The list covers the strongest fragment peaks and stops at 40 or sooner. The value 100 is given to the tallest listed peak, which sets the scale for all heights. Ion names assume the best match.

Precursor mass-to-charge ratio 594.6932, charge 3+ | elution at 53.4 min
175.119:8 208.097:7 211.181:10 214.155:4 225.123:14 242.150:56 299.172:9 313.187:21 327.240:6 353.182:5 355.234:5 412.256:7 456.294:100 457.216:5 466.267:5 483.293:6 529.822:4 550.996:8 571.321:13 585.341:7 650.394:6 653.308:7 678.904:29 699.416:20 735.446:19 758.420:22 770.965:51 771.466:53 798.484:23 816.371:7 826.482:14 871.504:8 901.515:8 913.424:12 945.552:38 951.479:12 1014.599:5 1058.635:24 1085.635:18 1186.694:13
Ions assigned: y1 at 175.119 | y4 at 456.294 | y5 at 571.321 | y6 at 699.416 | y7 at 798.484 | y8 at 945.552 | y9 at 1058.635 | y9(2+) at 529.822 | y10 at 1186.694 | y11(2+) at 650.394 | y12(2+) at 678.904 | y13(2+) at 735.446 | y14(2+) at 770.965 | b2 at 242.150 | b3 at 313.187 | b5 at 483.293 | y10-17(2+) at 585.341 | y15-17(2+) at 826.482 | b2-17 at 225.123 | b5-17 at 466.267 | a2 at 214.155 | internal GLQ at 299.172 | internal LQL at 355.234 | internal LGLQ at 412.256 | y14(2+)+i at 771.466
Call: LQALGLQLFVKDPALR
Assignment confidence: high, 99%
Modifications: none | Elemental formula: C83H140N22O21 | Precursor error: +0.8 ppm | Explained intensity: 80% | Protein match: Alanine--glyoxylate aminotransferase (AGXT, P21549) | Protein's organism: Homo sapiens | Residues whose order the peaks leave open: L1-Q2, P13-L15

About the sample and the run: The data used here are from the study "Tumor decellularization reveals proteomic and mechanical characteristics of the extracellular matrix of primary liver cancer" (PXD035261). The sample was sourced from Homo sapiens. Proteolytic enzyme: trypsin. For these measurements the instrument was Orbitrap Fusion Lumos and fragmentation was done by HCD.